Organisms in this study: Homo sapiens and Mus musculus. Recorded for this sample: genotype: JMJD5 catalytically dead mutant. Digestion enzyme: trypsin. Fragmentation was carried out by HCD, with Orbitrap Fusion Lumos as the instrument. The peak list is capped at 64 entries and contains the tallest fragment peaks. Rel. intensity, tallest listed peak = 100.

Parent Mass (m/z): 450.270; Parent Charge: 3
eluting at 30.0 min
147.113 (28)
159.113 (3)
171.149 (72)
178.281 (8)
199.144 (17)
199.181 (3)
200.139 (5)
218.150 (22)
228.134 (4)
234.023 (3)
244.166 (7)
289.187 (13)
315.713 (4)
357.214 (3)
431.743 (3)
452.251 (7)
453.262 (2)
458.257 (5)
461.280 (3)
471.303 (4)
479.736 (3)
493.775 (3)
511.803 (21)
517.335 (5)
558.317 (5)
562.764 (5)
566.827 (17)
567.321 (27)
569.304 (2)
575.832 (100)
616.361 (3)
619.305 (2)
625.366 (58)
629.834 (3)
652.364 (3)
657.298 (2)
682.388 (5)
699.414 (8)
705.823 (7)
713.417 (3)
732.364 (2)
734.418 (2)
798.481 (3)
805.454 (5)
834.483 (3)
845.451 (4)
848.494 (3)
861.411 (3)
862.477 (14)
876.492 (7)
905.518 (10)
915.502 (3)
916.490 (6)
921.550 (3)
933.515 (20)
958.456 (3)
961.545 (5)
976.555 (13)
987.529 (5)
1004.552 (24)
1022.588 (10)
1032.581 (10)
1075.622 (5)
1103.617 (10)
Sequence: VVQTLRSLYAAK
Assignment confidence: secure
Formula: C61H105N17O17; Theoretical neutral mass: 1347.7874 Da; Backbone bonds with an ion: 9 of 11
Identified fragments:
147.113	y1
171.149	a2
199.144	b2
200.139	y2-H2O
218.150	y2
228.134	internal VQ
289.187	y3
452.251	y4
461.280	y8++
511.803	y9++
566.827	y10-H2O++
567.321	y10-NH3++
575.832	y10++
616.361	y11-H2O++
625.366	y11++
652.364	y6
921.550	y8